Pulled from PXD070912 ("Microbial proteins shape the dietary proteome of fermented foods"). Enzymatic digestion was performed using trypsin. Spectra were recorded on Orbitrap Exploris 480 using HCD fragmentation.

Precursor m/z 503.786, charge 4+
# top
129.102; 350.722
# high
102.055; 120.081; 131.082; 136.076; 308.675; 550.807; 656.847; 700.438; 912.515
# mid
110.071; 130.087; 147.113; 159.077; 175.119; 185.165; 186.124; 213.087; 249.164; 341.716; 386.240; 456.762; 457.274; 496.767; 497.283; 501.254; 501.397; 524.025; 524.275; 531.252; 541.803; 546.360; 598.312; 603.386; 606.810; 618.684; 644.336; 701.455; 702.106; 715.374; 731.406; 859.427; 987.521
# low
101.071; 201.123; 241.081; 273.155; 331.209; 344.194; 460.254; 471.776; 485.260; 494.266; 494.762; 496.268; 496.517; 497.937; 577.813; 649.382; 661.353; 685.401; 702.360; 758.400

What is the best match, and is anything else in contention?
SASREIASGKIPDPGSLKAK - 99%

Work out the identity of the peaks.
  147.11 y(1) +K
  546.36 y(5)
  603.39 y(6) +G
  700.44 y(7) +P
  350.72 y(7)^2
  912.52 y(9) +PD
  456.76 y(9)^2
  649.38 y(13)^2
  618.68 y(18)^3
  159.08 b(2) +SA
  531.25 b(5) +SRE
  644.34 b(6) +I
  715.37 b(7) +A
  859.43 b(9) +SG
  987.52 b(10) +K
  494.27 b(10)^2
  550.81 b(11)^2 +I
  656.85 b(13)^2 +PD
  129.10 y(1)-18
  130.09 y(1)-17
  201.12 y(2)-17
  341.72 y(7)-18^2
  485.26 b(10)-18^2
  541.80 b(11)-18^2
  131.08 a(2)
  186.12 int(GK)
  213.09 int(PD)
  273.16 int(SGK)
  344.19 int(ASGK)
  386.24 int(SGKI)
  102.06 immonium E

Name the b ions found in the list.
b2, b5, b6, b7, b9, b10, b11 and b13.